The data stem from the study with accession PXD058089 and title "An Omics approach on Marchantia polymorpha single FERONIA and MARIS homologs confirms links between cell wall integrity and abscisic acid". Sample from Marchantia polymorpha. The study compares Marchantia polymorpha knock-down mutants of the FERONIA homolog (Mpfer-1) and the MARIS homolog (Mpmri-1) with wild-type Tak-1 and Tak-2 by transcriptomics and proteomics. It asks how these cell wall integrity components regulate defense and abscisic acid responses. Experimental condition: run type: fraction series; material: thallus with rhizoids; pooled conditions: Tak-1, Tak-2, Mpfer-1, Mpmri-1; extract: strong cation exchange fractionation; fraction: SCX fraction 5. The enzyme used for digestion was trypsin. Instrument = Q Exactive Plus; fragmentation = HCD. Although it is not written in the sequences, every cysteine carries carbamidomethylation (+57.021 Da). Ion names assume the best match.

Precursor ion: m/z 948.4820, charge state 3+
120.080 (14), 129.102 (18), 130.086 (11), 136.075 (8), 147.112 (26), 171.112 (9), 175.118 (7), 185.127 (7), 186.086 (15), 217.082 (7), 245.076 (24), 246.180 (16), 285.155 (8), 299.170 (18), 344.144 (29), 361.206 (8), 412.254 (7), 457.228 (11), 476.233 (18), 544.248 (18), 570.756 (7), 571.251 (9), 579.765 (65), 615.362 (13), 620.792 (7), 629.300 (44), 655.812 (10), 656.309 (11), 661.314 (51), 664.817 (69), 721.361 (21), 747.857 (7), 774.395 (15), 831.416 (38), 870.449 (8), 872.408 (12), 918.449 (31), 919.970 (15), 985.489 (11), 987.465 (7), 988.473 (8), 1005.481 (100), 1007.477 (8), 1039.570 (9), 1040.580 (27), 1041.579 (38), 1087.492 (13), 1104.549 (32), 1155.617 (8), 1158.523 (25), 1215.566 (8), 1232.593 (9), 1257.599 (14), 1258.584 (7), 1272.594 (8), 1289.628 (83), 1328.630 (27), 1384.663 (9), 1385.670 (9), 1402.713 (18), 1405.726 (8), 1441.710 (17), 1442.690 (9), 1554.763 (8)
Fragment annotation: 129.10 y1-H2O; 130.09 y1-NH3; 147.11 y1; 171.11 int(AV); 185.13 int(AL); 186.09 int(NA); 217.08 a2; 245.08 b2; 246.18 y2; 285.16 int(NAV); 299.17 int(LGQ); 344.14 b3; 361.21 y3; 412.25 int(LLGQ); 457.23 b4; 476.23 y4; 544.25 b10++; 570.76 b11-H2O++; 571.25 b11-NH3++; 579.77 b11++; 620.79 b12-NH3++; 629.30 b12++; 655.81 b13-H2O++; 656.31 b13-NH3++; 661.31 y6; 664.82 b13++; 721.36 b14++; 774.40 y7; 831.42 y8; 870.45 b17++; 918.45 y9; 919.97 b18++; 987.47 y10-H2O; 988.47 y10-H2O isotope; 1005.48 y10; 1087.49 b10; 1104.55 y11; 1158.52 b11; 1257.60 b12; 1272.59 y13-NH3; 1289.63 y13; 1328.63 b13; 1402.71 y14; 1441.71 b14
Matches: {"DEVIKDSEGNAVALLGQVSSGLGQDDVK": "secure, 99%"}
Formula: C119H199N33O47; Calculated monoisotopic mass: 2842.4196 Da; Bonds covered: 19 of 27; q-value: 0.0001; Measured neutral mass: 2842.424 Da